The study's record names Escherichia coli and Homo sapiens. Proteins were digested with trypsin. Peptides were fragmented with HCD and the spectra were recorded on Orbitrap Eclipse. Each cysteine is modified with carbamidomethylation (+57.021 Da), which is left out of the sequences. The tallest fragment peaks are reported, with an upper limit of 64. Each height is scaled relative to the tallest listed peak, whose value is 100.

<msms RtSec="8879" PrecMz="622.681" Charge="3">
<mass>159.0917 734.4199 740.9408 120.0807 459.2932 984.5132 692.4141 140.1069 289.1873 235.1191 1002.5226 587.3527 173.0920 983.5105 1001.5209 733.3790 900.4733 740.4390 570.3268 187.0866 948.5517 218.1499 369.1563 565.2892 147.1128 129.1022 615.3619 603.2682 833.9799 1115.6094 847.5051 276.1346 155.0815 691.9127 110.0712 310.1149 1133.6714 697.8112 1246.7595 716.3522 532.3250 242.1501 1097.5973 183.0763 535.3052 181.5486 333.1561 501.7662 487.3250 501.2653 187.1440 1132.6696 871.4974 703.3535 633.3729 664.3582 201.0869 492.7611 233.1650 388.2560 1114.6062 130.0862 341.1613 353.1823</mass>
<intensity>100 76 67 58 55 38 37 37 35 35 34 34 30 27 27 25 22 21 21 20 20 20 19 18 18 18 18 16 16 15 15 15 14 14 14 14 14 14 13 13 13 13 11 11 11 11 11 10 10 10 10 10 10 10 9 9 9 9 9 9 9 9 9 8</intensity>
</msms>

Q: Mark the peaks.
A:
147.1128 y1
218.1499 y2
289.1873 y3
459.2932 y5
587.3527 y6
734.4199 y7
847.5051 y8
948.5517 y9
1132.6696 y10
691.9127 y12²⁺
740.4390 y13²⁺
201.0869 b2
129.1022 y1-H2O
130.0862 y1-NH3
570.3268 y6-NH3
183.0763 b2-H2O
369.1563 b3-H2O
603.2682 b5-H2O
716.3522 b6-H2O
900.4733 b7-H2O
1001.5209 b8-H2O
501.2653 b8-H2O²⁺
1114.6062 b9-H2O
173.0920 a2
235.1191 internal PH
242.1501 internal GIA
276.1346 internal FQ
333.1561 internal FQG
532.3250 internal PHIK(prop)
633.3729 internal PHIK(prop)T
110.0712 H immonium
120.0807 F immonium
159.0917 W immonium
501.7662 b8-H2O²⁺ M+1
1002.5226 b8-H2O M+1
1133.6714 y10 M+1

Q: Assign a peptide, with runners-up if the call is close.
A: EAWPHIK(prop)TIFQGIAAK (confidence 90%)